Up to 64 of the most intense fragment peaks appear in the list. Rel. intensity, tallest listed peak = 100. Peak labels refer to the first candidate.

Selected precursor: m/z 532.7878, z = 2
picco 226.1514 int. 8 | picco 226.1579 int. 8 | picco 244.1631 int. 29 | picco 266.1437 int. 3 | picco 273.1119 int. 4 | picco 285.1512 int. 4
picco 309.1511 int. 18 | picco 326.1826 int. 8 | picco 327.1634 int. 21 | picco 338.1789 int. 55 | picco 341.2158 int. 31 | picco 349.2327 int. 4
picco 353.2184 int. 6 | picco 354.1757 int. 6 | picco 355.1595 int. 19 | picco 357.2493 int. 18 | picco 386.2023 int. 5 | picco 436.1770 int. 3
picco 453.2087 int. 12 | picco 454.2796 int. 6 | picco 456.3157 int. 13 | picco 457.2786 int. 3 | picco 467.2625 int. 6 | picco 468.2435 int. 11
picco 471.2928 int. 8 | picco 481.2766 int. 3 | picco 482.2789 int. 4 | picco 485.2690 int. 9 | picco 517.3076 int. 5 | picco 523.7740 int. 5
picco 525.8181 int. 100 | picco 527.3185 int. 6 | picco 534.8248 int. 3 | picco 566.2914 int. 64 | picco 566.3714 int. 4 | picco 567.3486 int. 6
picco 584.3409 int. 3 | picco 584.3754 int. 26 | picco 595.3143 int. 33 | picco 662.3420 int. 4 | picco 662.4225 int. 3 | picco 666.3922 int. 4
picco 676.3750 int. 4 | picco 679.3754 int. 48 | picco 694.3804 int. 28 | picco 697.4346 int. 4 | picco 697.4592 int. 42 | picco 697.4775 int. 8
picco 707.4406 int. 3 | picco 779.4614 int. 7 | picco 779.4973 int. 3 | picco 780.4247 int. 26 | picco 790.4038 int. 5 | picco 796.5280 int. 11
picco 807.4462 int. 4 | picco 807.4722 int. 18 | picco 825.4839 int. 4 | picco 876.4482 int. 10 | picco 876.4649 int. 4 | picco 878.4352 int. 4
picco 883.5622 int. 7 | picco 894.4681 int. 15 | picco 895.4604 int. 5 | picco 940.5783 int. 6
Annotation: 338.1789 y(2) +YR | 453.2087 y(3) +D | 566.2914 y(4) +I | 679.3754 y(5) +L | 780.4247 y(6) +T | 894.4681 y(7) +N | 285.1512 b(3) +GLN | 386.2023 b(4) +T | 436.1770 y(3)-17 | 662.3420 y(5)-17 | 876.4649 y(7)-18 | 481.2766 b(5)-18
Interpretation: GLNTLIDYR - 0.99
Precursor error: -4.8 ppm; Bonds covered: 6 of 8; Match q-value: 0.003; Source protein: GTPase Obg/CgtA (cgtA, B8GYI7); Species: Caulobacter vibrioides; Specificity: one end was not made by the enzyme; Residues whose order the peaks leave open: G1-L2, Y8-R9

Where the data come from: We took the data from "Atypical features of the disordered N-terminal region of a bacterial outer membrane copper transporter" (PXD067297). Taxon: Caulobacter vibrioides NA1000. Protease used: trypsin. Which instrument? timsTOF Pro.